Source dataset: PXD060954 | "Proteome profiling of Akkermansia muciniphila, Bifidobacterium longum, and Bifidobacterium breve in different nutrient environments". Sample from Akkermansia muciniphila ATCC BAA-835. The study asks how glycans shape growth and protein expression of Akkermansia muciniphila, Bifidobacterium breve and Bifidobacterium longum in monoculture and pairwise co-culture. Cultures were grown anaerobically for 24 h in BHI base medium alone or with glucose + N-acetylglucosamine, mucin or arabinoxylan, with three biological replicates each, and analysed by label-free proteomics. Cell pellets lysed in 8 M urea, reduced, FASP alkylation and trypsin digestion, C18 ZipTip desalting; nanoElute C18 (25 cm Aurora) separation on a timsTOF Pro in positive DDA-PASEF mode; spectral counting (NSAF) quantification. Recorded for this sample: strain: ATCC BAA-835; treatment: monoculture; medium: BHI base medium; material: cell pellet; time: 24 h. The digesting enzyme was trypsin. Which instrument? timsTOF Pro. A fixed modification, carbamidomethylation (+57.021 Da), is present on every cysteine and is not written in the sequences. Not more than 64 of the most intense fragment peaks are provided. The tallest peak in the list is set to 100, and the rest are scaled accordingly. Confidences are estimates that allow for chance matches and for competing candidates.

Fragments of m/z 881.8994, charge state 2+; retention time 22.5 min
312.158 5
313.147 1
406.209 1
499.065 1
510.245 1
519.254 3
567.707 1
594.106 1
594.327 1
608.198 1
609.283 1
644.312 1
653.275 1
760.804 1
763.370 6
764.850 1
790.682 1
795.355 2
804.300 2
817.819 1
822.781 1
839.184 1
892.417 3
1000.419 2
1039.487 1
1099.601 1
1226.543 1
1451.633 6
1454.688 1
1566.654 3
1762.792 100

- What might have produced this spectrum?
  PVDPEDAFEPFGWEK
How sure: almost certain, 99%

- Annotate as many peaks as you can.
  312.16: b3
519.25: y4
653.28: b6
763.37: y6
892.42: y7
1000.42: b9
1039.49: y8
1226.54: b11-H2O
1451.63: y12
1566.65: y13
1762.79: parent

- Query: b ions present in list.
  b3, b6 and b9.

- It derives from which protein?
  Amino acid permease-associated region (Amuc_0037, B2UL95), residues 463 to 477.

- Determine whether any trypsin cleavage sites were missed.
  Count: 0.

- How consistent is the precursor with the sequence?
  From the calculated m/z, 881.9016, an error of -2.5 ppm follows.